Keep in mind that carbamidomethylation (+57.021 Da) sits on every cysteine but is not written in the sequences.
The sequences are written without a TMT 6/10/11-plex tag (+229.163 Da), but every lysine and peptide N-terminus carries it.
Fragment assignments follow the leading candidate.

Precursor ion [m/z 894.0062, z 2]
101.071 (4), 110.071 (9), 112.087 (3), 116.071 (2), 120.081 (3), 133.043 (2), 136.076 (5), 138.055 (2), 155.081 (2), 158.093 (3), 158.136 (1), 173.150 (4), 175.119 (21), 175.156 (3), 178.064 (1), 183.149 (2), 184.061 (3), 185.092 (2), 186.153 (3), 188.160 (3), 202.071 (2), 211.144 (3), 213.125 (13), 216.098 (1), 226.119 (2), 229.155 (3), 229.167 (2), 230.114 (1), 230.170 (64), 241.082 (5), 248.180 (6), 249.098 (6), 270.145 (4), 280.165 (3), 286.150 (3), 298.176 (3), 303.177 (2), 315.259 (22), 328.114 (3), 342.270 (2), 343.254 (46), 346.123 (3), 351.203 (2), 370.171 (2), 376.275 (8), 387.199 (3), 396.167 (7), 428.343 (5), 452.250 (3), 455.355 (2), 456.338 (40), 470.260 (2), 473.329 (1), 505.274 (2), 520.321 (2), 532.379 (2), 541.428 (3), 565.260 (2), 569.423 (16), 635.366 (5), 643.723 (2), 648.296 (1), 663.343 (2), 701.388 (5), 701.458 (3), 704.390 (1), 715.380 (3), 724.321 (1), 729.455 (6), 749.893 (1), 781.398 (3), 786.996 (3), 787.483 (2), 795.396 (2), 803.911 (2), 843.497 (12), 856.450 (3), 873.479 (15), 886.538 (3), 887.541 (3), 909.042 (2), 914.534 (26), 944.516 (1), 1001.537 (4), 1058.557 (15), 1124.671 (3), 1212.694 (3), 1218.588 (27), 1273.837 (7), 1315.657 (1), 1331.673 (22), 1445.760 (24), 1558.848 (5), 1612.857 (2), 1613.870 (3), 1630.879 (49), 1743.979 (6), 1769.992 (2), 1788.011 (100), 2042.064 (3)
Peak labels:
- 101.071: imm(Q)
- 112.087: imm(R-NH3)
- 133.043: imm(C(cam))
- 158.093: y1-NH3
- 175.119: y1
- 226.119: internal GAP
- 230.170: intact tag
- 280.165: internal PLS-H2O
- 286.150: y2-NH3
- 298.176: internal PLS
- 303.177: y2
- 315.259: a1
- 343.254: b1
- 387.199: y3-NH3
- 428.343: a2
- 456.338: b2
- 470.260: internal PLSAT
- 505.274: y4
- 541.428: a3
- 569.423: b3
- 663.343: y6
- 701.458: a4
- 729.455: b4
- 843.497: b6
- 856.450: y8-NH3
- 873.479: y8
- 886.538: a7
- 887.541: a7 M+1
- 914.534: b7
- 944.516: y9
- 1001.537: y10
- 1058.557: y11
- 1124.671: b9
- 1218.588: y12
- 1331.673: y13
Proposed peptide: LLLCGGAPLSATTQR
Certainty: 99%
PTMs: only the fixed ones; Formula: C74[13C]4H136N21[15N]O23S; Theoretical neutral mass: 1785.9974 Da; Share of listed intensity explained: 52%; Cleavages seen: 11 of 14; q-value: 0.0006; Precursor neutral mass: 1785.998 Da

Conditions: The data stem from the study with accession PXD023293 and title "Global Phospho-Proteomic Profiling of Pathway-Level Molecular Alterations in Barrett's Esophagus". Source organism: Homo sapiens. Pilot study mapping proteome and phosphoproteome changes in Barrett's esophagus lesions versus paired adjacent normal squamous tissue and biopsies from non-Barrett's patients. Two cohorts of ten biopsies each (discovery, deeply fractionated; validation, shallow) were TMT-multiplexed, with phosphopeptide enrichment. Sample details: material: esophageal biopsy; multiplexed: Barrett's esophagus, paired adjacent normal and non-Barrett's control biopsies. Enzyme used for proteolysis: trypsin. Instrument: Q Exactive HF-X. Charge deconvolution was applied to those fragments whose charge was readable.